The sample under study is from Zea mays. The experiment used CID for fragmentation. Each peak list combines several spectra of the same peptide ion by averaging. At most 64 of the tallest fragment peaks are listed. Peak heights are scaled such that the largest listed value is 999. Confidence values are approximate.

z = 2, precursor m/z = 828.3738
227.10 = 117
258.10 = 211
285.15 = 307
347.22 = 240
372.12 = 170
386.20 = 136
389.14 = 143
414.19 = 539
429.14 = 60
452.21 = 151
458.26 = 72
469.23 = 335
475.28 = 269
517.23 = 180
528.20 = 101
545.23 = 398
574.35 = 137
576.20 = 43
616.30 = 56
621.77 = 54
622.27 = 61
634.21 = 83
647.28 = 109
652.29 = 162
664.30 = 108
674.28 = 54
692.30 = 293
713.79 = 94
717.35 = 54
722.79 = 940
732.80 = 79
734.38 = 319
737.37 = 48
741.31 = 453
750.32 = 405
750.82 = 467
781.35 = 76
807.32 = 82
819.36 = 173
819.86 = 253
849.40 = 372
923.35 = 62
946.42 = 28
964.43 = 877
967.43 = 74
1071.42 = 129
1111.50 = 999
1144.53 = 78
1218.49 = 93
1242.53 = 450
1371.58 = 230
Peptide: GVQEMFDDC[Carbamidomethyl]VQSLK
Match probability: 0.99
Also possible: none
Mods: carbamidomethylation on C9
Theoretical neutral mass: 1654.7331 Da
Explained intensity: 74%
Order taken from the database: G1-V2, S12-K14
Assignments:
347.22: y3+ +SLK
475.28: y4+ +Q
574.35: y5+ +V
734.38: y6+ +C[Carbamidomethyl]
849.40: y7+ +D
964.43: y8+ +D
1111.50: y9+ +F
1242.53: y10+ +M
621.77: y10++
1371.58: y11+ +E
750.32: y12++ +Q
285.15: b3+ +GVQ
414.19: b4+ +E
545.23: b5+ +M
692.30: b6+ +F
807.32: b7+ +D
458.26: y4-NH3+
717.35: y6-NH3+
946.42: y8-H2O+
741.31: y12-H2O++
528.20: b5-NH3+
674.28: b6-H2O+
386.20: a4+
517.23: a5+
664.30: a6+
819.36: precursor-H2O++
819.86: precursor-NH3++
258.10: int. QE
389.14: int. QEM
622.27: y10++ 13C
750.82: y12++ 13C